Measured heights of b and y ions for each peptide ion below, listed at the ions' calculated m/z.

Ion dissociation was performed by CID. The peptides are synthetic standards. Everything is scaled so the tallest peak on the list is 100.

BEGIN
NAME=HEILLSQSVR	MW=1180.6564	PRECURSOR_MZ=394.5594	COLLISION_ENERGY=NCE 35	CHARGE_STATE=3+
mass	rel. int. [%]	assignment
915.562	1	y8
693.393	9	b6
689.394	3	y6
606.361	100	b5
576.310	56	y5
504.280	10	b9^2+
493.277	85	b4
489.278	60	y4
458.285	1	y8^2+
454.745	17	b8^2+
411.229	10	b7^2+
401.743	2	y7^2+
380.193	10	b3
361.219	74	y3
347.200	75	b6^2+
345.201	26	y6^2+
303.684	57	b5^2+
288.659	82	y5^2+
274.187	17	y2
267.109	2	b2
247.142	3	b4^2+
245.143	20	y4^2+
181.113	2	y3^2+
175.119	10	y1
134.058	1	b2^2+
END

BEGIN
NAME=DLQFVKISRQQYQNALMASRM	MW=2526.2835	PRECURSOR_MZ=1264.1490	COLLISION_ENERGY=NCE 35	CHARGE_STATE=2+
mass	rel. int. [%]	assignment
1215.684	17	b10
1189.624	100	b20^2+
1184.555	53	y10
1111.573	6	b19^2+
1087.626	62	b9
1086.064	14	y18^2+
1068.057	6	b18^2+
1032.538	6	b17^2+
1021.492	29	y9
931.525	14	b8
910.476	25	b15^2+
898.948	12	y15^2+
893.433	37	y8
844.493	39	b7
842.406	11	y14^2+
779.390	37	y7
731.409	10	b6
708.353	25	y6
672.375	4	b11^2+
608.346	1	b10^2+
603.314	28	b5
595.269	23	y5
504.245	43	b4
464.229	20	y4
393.191	7	y3
357.177	8	b3
END

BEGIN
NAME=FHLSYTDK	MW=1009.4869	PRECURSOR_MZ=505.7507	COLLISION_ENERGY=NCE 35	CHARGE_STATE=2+
mass	rel. int. [%]	assignment
864.389	8	b7
863.426	2	y7
749.362	2	b6
726.367	100	y6
648.314	1	b5
613.283	31	y5
526.251	3	y4
485.251	3	b4
432.698	43	b7^2+
432.217	43	y7^2+
398.219	22	b3
375.184	1	b6^2+
363.687	2	y6^2+
363.187	2	y3
285.135	68	b2
262.140	1	y2
243.129	1	b4^2+
147.113	1	y1
END

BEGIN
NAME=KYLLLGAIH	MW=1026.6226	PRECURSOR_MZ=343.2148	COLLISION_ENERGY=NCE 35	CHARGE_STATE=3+
mass	rel. int. [%]	assignment
688.439	1	b6
631.418	10	b5
623.388	1	y6
518.334	76	b4
510.303	11	y5
450.271	1	y8^2+
436.784	1	b8^2+
405.250	9	b3
397.219	100	y4
380.242	3	b7^2+
368.739	1	y7^2+
340.198	1	y3
316.213	42	b5^2+
312.197	1	y6^2+
292.166	1	b2
269.161	7	y2
259.670	3	b4^2+
255.655	30	y5^2+
203.128	1	b3^2+
199.113	18	y4^2+
170.603	2	y3^2+
156.077	6	y1
135.084	1	y2^2+
END

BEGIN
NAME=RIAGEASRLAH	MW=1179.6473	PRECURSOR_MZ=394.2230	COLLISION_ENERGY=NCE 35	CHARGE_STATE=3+
mass	rel. int. [%]	assignment
1025.585	1	b10
1024.553	1	y10
954.548	1	b9
911.469	1	y9
841.464	1	b8
840.432	1	y8
783.411	1	y7
685.363	1	b7
654.368	2	y6
598.331	1	b6
583.331	3	y5
527.294	13	b5
513.296	100	b10^2+
496.299	1	y4
477.778	14	b9^2+
456.238	2	y9^2+
421.236	10	b8^2+
398.251	2	b4
343.185	1	b7^2+
341.230	2	b3
340.198	1	y3
327.688	20	y6^2+
299.669	1	b6^2+
292.169	1	y5^2+
270.192	1	b2
264.150	1	b5^2+
248.653	1	y4^2+
227.114	2	y2
199.629	1	b4^2+
171.118	1	b3^2+
156.077	18	y1
END

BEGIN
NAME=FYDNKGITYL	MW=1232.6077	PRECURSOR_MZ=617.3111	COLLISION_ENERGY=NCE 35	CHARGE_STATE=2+
mass	rel. int. [%]	assignment
1102.520	21	b9
1086.547	7	y9
939.457	100	b8
923.483	95	y8
838.409	93	b7
808.456	17	y7
725.325	3	b6
694.413	5	y6
668.304	12	b5
566.318	6	y5
551.764	59	b9^2+
543.777	48	y9^2+
540.209	6	b4
509.297	2	y4
470.232	5	b8^2+
462.245	1	y8^2+
426.166	12	b3
419.708	1	b7^2+
396.213	31	y3
363.166	1	b6^2+
311.139	24	b2
295.165	55	y2
END

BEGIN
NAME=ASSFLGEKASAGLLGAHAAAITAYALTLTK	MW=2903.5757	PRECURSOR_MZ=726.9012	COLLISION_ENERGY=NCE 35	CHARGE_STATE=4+
mass	rel. int. [%]	assignment
1572.874	1	y16
1515.853	1	y15
1460.774	1	b16
1444.816	1	y14
1389.737	1	b15
1379.742	1	b29^2+
1330.245	1	y27^2+
1307.757	2	y13
1272.677	1	b27^2+
1256.710	1	y26^2+
1236.720	1	y12
1219.632	1	b13
1171.658	1	y24^2+
1165.683	8	y11
1165.611	8	b25^2+
1130.092	2	b24^2+
1106.548	1	b12
1094.646	2	y10
1049.526	18	b11
1048.560	39	b23^2+
1013.042	18	b22^2+
1007.570	3	y21^2+
981.562	27	y9
978.489	5	b10
962.518	83	b21^2+
928.536	6	y19^2+
920.164	55	b29^3+
905.976	99	b20^2+
900.025	8	y18^2+
891.457	7	b9
886.481	13	b28^3+
880.514	100	y8
870.457	33	b19^2+
843.483	14	y17^2+
838.143	9	y26^3+
834.939	13	b18^2+
820.420	4	b8
815.104	45	b26^3+
809.477	84	y7
800.448	6	y25^3+
799.420	6	b17^2+
786.941	17	y16^2+
781.441	5	y24^3+
777.409	31	b25^3+
758.430	4	y15^2+
753.730	29	b24^3+
738.427	4	y23^3+
730.891	1	b16^2+
722.912	1	y14^2+
699.376	33	b23^3+
695.728	26	y22^3+
695.372	26	b15^2+
692.325	9	b7
672.049	6	y21^3+
666.862	15	b14^2+
654.382	8	y13^2+
646.413	39	y6
619.359	4	y19^3+
618.864	5	y12^2+
610.320	11	b13^2+
604.320	18	b20^3+
600.352	4	y18^3+
583.345	3	y11^2+
575.376	32	y5
563.282	3	b6
562.658	6	y17^3+
556.962	5	b18^3+
533.283	3	b17^3+
525.267	4	b11^2+
524.963	4	y16^3+
506.261	3	b5
491.284	9	y9^2+
489.748	1	b10^2+
482.277	2	y14^3+
462.292	38	y4
446.232	1	b9^2+
440.761	4	y8^2+
405.242	6	y7^2+
393.177	1	b4
361.245	9	y3
323.710	1	y6^2+
288.192	2	y5^2+
248.160	5	y2
246.108	1	b3
END

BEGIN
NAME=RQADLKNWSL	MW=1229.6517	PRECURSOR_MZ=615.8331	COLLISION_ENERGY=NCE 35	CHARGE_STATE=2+
mass	rel. int. [%]	assignment
1099.564	1	b9
1074.558	2	y9
1012.532	5	b8
946.499	1	y8
875.462	2	y7
826.453	33	b7
760.435	50	y6
712.410	67	b6
647.351	10	y5
584.315	52	b5
550.286	56	b9^2+
537.783	3	y9^2+
519.256	14	y4
506.770	53	b8^2+
471.231	100	b4
438.235	2	y7^2+
413.730	12	b7^2+
405.213	16	y3
356.204	14	b3
324.179	1	y5^2+
285.167	6	b2
219.134	2	y2
END